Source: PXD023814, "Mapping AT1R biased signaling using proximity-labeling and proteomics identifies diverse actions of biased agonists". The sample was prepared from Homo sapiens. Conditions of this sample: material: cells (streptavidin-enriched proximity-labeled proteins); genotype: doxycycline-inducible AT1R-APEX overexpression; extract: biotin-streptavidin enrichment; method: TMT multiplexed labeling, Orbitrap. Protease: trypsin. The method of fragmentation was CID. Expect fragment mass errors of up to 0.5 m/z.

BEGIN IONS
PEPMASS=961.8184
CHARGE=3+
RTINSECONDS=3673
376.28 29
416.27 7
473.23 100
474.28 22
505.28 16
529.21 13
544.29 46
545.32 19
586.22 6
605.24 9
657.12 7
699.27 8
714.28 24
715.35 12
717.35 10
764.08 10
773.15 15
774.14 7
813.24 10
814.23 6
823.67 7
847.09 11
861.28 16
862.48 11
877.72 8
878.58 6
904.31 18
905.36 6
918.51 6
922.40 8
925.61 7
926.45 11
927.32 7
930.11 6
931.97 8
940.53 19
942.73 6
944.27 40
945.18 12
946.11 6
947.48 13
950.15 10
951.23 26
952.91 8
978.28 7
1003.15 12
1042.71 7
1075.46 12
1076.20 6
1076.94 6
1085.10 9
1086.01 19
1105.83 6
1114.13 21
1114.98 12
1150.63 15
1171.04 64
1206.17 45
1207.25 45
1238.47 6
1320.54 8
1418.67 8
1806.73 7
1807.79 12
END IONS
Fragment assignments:
y1	376.28
y2	473.23
y3	544.29
y4	657.12
y5	714.28
y6	861.28
b2	416.27
b3	529.21
b4	586.22
b10	1320.54
b13²⁺	847.09
b14	1806.73
b14²⁺	904.31
b15²⁺	947.48
b18²⁺	1114.13
b19²⁺	1171.04
b20²⁺	1206.17
y2 isotope	474.28
y3 isotope	545.32
y5 isotope	715.35
Top hit: [+229.1629]-SVLGPEDFMDEEDLSEFGIAPK[+229.1629] - 99%
PTMs: a TMT 6/10/11-plex tag on the N-terminus and a TMT 6/10/11-plex tag on K22; Molecular formula: C123[13C]8H201N25[15N]2O43S; Explained intensity: 50%; Bonds covered: 13 of 21; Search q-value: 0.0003; Protein: G patch domain-containing protein 1 (GPATCH1, Q9BRR8); Position in protein: 87-108; Organism: Homo sapiens; Neutral mass: 2882.433 Da; Order not shown by the fragments: S1-V2, P5-D10, E11-D13